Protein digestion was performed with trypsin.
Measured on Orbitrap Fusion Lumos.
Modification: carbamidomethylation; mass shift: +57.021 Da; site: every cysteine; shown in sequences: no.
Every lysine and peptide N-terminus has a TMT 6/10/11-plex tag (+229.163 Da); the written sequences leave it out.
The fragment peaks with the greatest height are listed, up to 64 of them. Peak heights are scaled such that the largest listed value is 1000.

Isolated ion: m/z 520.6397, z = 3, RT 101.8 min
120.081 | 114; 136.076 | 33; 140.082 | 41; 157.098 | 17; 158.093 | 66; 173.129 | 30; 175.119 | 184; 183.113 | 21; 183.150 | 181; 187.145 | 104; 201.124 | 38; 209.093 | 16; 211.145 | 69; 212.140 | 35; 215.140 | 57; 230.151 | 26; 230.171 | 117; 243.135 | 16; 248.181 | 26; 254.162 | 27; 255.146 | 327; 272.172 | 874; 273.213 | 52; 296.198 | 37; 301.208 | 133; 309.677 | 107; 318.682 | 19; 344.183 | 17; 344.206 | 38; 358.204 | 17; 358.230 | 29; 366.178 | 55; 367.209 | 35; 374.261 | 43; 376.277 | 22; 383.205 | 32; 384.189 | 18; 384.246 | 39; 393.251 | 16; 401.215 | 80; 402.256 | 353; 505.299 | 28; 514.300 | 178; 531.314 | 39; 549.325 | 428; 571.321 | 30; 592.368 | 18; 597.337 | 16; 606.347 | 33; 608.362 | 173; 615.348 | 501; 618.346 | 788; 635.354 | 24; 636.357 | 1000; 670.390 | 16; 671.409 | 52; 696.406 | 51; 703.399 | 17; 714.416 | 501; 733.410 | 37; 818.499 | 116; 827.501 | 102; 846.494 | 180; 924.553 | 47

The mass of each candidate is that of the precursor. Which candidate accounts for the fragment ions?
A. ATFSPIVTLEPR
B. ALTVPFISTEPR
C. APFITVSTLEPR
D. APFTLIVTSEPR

A. Totals of matched b and y ions: 14 for A, 4 for B, 6 for C and 4 for D.

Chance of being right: 0.99
Ions assigned: 120.081: immonium F, 158.093: y1-NH3, 173.129: int(VT-CO), 175.119: y1, 183.113: int(VT-H2O), 183.150: int(PI-CO), 187.145: int(TL-CO), 201.124: int(VT), 211.145: int(PI), 215.140: int(TL), 230.171: tag ion, 243.135: int(LE), 254.162: y2-H2O, 255.146: y2-NH3, 272.172: y2, 273.213: a1, 301.208: b1, 344.183: int(TLE), 374.261: a2, 383.205: y3-H2O, 384.189: y3-NH3, 384.246: b2-H2O, 401.215: y3, 402.256: b2, 514.300: y4, 531.314: b3-H2O, 549.325: b3, 571.321: y10-NH3²⁺, 597.337: y5-H2O, 608.362: a4, 615.348: y5, 618.346: b4-H2O, 636.357: b4, 696.406: y6-H2O, 714.416: y6, 733.410: b5, 818.499: a6, 827.501: y7, 846.494: b6, 924.553: y8